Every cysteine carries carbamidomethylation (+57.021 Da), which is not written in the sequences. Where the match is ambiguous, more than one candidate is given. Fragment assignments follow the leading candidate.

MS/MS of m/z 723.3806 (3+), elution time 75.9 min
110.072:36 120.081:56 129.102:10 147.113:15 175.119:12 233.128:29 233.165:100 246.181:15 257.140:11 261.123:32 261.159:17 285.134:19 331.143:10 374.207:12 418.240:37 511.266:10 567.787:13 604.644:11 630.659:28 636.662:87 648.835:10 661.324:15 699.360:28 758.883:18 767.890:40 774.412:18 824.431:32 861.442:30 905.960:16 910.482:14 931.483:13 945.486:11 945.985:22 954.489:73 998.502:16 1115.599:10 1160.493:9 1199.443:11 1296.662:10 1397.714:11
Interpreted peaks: y1+ (175.12); y4+ (418.24); y6+ (661.32); y7+ (774.41); y8+ (861.44); y9+ (998.50); y12+ (1296.66); y12++ (648.84); y13+ (1397.71); y13++ (699.36); y14++ (767.89); y15++ (824.43); y16++ (905.96); y17++ (954.49); y17+++ (636.66); b2+ (261.16); y14-H2O++ (758.88); y17-H2O++ (945.49); a2+ (233.17); int PY-CO (233.13); int PY (261.12); int IPY (374.21); int PYLH (511.27); imm H (110.07); imm F (120.08); y17-H2O++ M+1 (945.99)
Top hit: FIPYLHTGLQHSLQDSGVR (firm)
Modified residues: none
Theoretical neutral mass: 2167.1174 Da
Precursor mass error: +1.2 ppm
Share of listed intensity explained: 80%
Bonds covered: 12 of 18
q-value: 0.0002
Neutral mass: 2167.120 Da

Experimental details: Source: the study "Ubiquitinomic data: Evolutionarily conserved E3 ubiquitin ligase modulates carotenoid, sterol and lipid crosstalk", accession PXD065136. Sample: Phaffia rhodozyma. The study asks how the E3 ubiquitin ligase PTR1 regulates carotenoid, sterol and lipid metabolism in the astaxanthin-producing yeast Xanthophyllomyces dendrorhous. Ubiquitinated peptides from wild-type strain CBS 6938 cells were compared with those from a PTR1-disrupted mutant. Recorded for this sample: strain: CBS 6938; genotype: wild type; material: cells; time: 12 h culture; extract: K-ε-GG ubiquitin remnant peptide enrichment. The enzyme used for digestion was trypsin. Instrument = Q Exactive HF-X; fragmentation = HCD.